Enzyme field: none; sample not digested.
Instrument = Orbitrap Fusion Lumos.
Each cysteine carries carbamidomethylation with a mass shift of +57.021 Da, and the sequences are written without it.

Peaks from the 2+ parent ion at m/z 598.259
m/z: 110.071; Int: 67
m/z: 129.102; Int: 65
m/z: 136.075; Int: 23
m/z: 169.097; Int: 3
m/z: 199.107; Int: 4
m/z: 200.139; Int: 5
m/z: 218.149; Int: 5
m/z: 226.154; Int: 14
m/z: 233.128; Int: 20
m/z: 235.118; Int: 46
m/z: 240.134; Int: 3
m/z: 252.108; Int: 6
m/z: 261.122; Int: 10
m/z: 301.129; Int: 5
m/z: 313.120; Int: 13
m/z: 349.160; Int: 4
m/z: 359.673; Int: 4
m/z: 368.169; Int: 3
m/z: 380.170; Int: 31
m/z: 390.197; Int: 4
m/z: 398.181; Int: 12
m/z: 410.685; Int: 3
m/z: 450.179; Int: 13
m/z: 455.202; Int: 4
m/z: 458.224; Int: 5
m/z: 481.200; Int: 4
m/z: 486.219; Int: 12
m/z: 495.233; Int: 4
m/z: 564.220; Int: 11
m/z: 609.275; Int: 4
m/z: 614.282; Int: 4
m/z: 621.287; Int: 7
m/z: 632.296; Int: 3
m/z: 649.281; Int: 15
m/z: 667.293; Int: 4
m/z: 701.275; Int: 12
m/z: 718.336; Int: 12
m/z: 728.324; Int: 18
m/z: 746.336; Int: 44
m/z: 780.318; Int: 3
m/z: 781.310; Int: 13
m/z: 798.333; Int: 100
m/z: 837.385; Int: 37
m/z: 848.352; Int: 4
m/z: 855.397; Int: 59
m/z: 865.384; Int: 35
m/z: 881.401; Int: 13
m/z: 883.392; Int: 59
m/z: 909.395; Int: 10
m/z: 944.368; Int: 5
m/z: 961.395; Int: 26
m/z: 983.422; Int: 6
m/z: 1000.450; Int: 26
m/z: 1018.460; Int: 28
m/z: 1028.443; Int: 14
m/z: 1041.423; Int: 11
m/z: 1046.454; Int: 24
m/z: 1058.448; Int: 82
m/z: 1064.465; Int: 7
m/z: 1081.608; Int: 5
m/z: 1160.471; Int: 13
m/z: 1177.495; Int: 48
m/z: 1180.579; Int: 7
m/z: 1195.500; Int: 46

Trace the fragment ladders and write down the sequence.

The neutral mass calculated from the precursor m/z 598.259 and charge 2+ is 1194.503 Da.

y ions: C-terminus first, starting mass water plus a proton (19.018):
y2 313.120: +294.102 = perhaps F + M(+15.99), or M + Y (order unknown)
y3 450.179: +137.059 = H
y4 564.220: +114.041 = N
y5 701.275: +137.055 = H
y6 798.333: +97.058 = P
y7 961.395: +163.062 = Y
y8 1058.448: +97.053 = P
Taking the last y ion from MH+ leaves 137.06 = H

Start at 1.007 (a proton) and follow the b series from the N-terminus:
b2 235.118: +234.111 = perhaps A + Y, or F + S, or H + P (order unknown)
b3 398.181: +163.063 = Y
b4 495.233: +97.052 = P
b5 632.296: +137.063 = H
b6 746.336: +114.040 = N
b7 883.392: +137.056 = H
b8 1046.454: +163.062 = Y
The whole peptide (MH+ - H2O) lies 131.05 above the last b ion, matching M

The peptide comes out as HPYPHNHYM, calculated mass 1194.503 Da.

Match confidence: 0.99
Assignments: y6 (798.333), y8 (1058.448), immonium H (110.071), a7 (855.397), b7 (883.392), b2 (235.118), prec (1195.500), b6 (746.336), b7-H2O (865.384), b3-H2O (380.170), a8 (1018.460), y7 (961.395), b8 (1046.454), immonium Y (136.075), int. PY-CO (233.128), b6-H2O (728.324), int. PHNHY (649.281), b8-H2O (1028.443), y3 (450.179), y6-NH3 (781.310), y2 (313.120), a6 (718.336), b3 (398.181), y5 (701.275), int. PHNH (486.219), y8-NH3 (1041.423), y4 (564.220), int. PY (261.122), int. HN (252.108), y7-NH3 (944.368), int. HY (301.129), b5-H2O (614.282), b4 (495.233), int. PYPHN (609.275), int. PHN (349.160), y7²⁺ (481.200), b5 (632.296)